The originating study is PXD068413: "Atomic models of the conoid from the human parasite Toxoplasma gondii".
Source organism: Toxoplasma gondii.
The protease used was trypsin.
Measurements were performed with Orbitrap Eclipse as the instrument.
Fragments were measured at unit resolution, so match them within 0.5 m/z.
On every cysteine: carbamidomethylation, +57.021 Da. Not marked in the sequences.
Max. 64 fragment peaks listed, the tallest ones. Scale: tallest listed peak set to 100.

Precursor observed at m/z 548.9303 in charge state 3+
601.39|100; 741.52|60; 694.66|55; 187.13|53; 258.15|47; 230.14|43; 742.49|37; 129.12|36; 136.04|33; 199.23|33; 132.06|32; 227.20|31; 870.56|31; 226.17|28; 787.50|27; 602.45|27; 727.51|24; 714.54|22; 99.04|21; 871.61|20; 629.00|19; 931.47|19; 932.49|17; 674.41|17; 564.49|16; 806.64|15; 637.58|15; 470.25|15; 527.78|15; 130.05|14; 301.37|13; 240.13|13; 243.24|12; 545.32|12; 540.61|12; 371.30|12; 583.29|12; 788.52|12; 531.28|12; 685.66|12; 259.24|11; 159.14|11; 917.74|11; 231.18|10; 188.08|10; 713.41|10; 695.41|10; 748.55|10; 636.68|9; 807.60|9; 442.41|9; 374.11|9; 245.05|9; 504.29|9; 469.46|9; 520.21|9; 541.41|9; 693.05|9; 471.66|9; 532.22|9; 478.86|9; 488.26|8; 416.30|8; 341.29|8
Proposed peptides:
* AWDGKDEELPKDEL (secure)
Modified residues: none
Matched intensity: 35%
Bond coverage: 7 of 13
From protein: protein disulfide-isomerase (TGME49_249270, S8G9U7)
Position in protein: 534-547
Protein's organism: Toxoplasma gondii
Measured neutral mass: 1643.769 Da
Order not shown by the fragments: D3-E8, K11-D12
Ions assigned: 132.06 y1, 159.14 imm(W), 230.14 a2, 240.13 b2-H2O, 243.24 y2-H2O, 258.15 b2, 301.37 y5(2+), 504.29 y4, 601.39 y5, 602.45 y5+i, 693.05 b12(2+), 694.66 y12(2+), 714.54 y6, 748.55 b13-H2O(2+), 787.50 y13(2+), 931.47 b8